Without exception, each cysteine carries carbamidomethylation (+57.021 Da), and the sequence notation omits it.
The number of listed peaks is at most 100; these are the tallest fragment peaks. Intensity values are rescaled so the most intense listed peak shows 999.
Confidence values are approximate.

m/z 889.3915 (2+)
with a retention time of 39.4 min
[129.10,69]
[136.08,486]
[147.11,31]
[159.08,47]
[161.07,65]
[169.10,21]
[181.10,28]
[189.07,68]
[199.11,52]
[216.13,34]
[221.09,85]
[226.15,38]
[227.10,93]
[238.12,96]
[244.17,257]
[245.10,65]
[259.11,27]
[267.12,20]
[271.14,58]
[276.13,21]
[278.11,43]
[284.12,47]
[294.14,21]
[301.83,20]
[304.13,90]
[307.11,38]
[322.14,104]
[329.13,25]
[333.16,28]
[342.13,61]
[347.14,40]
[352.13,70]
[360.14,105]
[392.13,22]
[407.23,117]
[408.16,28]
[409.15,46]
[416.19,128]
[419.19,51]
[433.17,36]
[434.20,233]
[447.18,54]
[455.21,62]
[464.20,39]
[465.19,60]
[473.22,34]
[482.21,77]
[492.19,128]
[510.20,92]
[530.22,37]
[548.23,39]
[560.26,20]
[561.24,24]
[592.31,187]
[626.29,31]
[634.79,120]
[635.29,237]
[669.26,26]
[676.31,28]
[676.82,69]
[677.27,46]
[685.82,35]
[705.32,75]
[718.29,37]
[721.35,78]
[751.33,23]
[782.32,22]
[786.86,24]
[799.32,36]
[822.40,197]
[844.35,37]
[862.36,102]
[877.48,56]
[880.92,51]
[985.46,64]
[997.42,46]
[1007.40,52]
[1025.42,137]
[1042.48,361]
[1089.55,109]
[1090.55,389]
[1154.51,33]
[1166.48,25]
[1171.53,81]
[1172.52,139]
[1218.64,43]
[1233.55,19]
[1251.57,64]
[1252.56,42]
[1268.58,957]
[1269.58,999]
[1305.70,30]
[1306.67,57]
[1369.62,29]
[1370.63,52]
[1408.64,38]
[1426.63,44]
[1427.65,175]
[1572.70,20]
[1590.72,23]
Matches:
* GMYGTPEGYTEGQYPK (prob. 99%)
Calculated monoisotopic mass: 1776.7665 Da | Share of listed intensity explained: 59% | Bonds covered: 13 of 15 | Source protein: Carboxylic ester hydrolase (SMACR_01107, A0A8S8ZS04) | Taxon: Sordaria macrospora | Neutral mass: 1776.768 Da | Residues the ladder does not order: G1-M2, G12-Q13
Assigned peaks:
147.11  y(1)
244.17  y(2)
407.23  y(3)
592.31  y(5)
721.35  y(6)
822.40  y(7)
985.46  y(8)
1042.48  y(9)
1171.53  y(10)
1268.58  y(11)
634.79  y(11)²⁺
1369.62  y(12)
189.07  b(2)
352.13  b(3)
409.15  b(4)
510.20  b(5)
129.10  y(1)-H2O
226.15  y(2)-H2O
676.31  y(12)-H2O²⁺
1408.64  y(13)-H2O
492.19  b(5)-H2O
718.29  b(7)-H2O
161.07  a(2)
482.21  a(5)
159.08  int. GT
181.10  int. TP-H2O
199.11  int. TP
221.09  int. YG
227.10  int. PE
284.12  int. PEG
304.13  int. YGT-H2O
322.14  int. YGT
419.19  int. YGTP
447.18  int. PEGY
548.23  int. PEGYT
677.27  int. PEGYTE
136.08  imm(Y)
1269.58  y(11) 13C

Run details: Sample organism: Sordaria macrospora. Recorded for this sample: strain: R19027 (wild type); genotype: wild type; genome: PRJNA391581; material: mycelium; time: 7 days; medium: BMM liquid medium; method: trypsin digestion, pH 8. Protein cleavage by trypsin.